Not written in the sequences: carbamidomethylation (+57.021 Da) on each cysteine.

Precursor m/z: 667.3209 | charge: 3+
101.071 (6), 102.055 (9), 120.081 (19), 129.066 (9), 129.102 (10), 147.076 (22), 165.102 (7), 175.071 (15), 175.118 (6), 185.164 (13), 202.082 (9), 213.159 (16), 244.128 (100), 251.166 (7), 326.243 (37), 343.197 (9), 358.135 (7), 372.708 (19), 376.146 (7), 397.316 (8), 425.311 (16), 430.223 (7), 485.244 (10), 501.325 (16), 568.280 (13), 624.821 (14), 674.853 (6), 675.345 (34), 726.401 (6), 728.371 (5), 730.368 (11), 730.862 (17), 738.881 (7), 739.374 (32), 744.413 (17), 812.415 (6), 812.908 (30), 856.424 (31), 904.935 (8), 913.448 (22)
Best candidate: SSNSFQTLFEN[Deamidated]QN[Deamidated]GRIR
P(correct): 98%
PTMs: deamidation on N11 and deamidation on N13
Calculated monoisotopic mass: 1998.9395 Da
Error: +0.7 ppm
Cleavages seen: 11 of 16
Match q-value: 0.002
Annotated peaks: 101.07 (Q immonium); 102.06 (E immonium); 120.08 (F immonium); 147.08 (a2); 175.07 (b2); 175.12 (y1); 202.08 (SN internal); 251.17 (y4 2+); 343.20 (QTL internal); 358.14 (b4-H2O); 372.71 (y6 2+); 376.15 (b4); 430.22 (y7 2+); 501.33 (y4); 568.28 (y9 2+); 624.82 (y10 2+); 675.35 (y11 2+); 730.37 (y12-H2O 2+); 730.86 (y12-NH3 2+); 739.37 (y12 2+); 744.41 (y6); 812.91 (y13 2+); 856.42 (y14 2+); 904.94 (y15-NH3 2+); 913.45 (y15 2+)

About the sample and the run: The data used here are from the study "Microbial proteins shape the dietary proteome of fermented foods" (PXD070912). The sample: material: tempeh; extract: SDS lysate, S-Trap tryptic peptides. The peptides come from proteins digested with trypsin. The instrument was Orbitrap Exploris 480, and the fragmentation method was HCD.